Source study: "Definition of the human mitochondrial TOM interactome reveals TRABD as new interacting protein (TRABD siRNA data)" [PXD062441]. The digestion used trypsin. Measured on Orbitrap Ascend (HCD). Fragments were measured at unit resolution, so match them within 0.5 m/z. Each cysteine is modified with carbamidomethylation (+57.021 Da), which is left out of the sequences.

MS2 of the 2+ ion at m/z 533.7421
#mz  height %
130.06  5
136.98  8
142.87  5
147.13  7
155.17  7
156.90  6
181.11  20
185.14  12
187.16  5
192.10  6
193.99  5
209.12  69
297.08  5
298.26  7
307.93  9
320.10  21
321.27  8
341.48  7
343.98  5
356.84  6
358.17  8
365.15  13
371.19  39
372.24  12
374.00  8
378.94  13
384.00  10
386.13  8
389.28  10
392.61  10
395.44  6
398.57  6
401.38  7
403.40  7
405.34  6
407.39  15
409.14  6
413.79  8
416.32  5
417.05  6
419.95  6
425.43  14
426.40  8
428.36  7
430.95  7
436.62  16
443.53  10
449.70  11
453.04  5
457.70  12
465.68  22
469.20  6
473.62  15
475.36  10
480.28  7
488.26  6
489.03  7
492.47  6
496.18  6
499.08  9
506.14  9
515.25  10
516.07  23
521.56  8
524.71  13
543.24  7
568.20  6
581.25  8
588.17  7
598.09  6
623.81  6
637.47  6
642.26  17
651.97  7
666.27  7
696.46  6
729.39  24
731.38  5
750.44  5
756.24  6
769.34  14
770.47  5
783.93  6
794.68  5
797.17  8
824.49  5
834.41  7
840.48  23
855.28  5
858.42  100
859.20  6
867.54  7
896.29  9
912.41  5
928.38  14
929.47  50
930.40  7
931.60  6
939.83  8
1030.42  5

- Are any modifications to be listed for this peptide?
  Yes. To be listed: a heavy SILAC label on R10.

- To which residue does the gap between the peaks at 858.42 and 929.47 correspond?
  The two peaks differ by 71.05; this matches alanine (A), residue mass 71.04.

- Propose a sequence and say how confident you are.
  1) HAESVGDGER[Label:13C(6)15N(4)] | confident

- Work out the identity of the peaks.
  181.11: a2 | 185.14: y1 | 209.12: b2 | 320.10: b3-H2O | 365.15: y7^2 | 371.19: y3 | 372.24: y3 isotope | 469.20: y4-NH3 | 524.71: precursor-H2O^2 | 543.24: y5 | 581.25: b6 | 642.26: y6 | 696.46: b7 | 729.39: y7 | 858.42: y8 | 912.41: y9-NH3 | 929.47: y9 | 930.40: y9 isotope

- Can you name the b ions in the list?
  b2, b6 and b7.

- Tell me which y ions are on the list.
  y1, y3, y5, y6, y7, y8 and y9.

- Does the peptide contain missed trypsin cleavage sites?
  No, none.